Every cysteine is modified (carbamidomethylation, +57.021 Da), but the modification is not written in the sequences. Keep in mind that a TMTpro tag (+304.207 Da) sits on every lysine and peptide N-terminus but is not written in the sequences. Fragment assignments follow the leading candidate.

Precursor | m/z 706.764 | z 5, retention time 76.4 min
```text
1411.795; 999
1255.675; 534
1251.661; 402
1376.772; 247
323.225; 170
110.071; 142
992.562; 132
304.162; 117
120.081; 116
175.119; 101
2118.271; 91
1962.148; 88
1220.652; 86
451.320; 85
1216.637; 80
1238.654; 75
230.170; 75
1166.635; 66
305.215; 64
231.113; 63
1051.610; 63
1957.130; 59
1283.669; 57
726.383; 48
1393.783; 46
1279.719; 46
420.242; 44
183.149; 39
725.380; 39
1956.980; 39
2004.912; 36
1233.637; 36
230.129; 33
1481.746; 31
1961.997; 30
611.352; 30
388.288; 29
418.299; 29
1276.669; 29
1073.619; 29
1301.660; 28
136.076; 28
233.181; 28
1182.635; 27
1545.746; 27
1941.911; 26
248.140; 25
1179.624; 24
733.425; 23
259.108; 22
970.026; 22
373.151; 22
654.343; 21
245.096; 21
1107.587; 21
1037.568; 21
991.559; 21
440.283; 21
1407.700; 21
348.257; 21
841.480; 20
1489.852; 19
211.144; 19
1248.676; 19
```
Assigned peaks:
110.071,imm(H)
120.081,imm(F)
175.119,y1
304.162,y2
305.215,cleaved tag
970.026,y15^2
1051.610,y6
1166.635,y7
1279.719,y8
1376.772,y9
1489.852,y10
Possible identities:
* QFDSPM[Oxidation]PSPFHGGSFTLPLDTVKDER (prob. 0.90)
Modified residues: oxidation on M6
Chemical formula: C146[13C]14H243N35[15N]4O48S
Theoretical neutral mass: 3528.7845 Da
Intensity explained: 20%
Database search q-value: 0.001
Protein match: Microtubule-associated protein 2 (Map2, P15146)
Species: Rattus norvegicus
Measured neutral mass: 3528.784 Da

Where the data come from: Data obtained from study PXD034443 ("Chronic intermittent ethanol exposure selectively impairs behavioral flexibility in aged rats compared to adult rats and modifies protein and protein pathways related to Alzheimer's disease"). Sample species: Rattus norvegicus. Sample conditions: material: hippocampus; time: young adult (8 weeks old at start); tmt mix: ethanol gavage and water gavage rats; fraction: 6. Protease used: trypsin. The mass spectrometer used for acquisition was Q Exactive HF.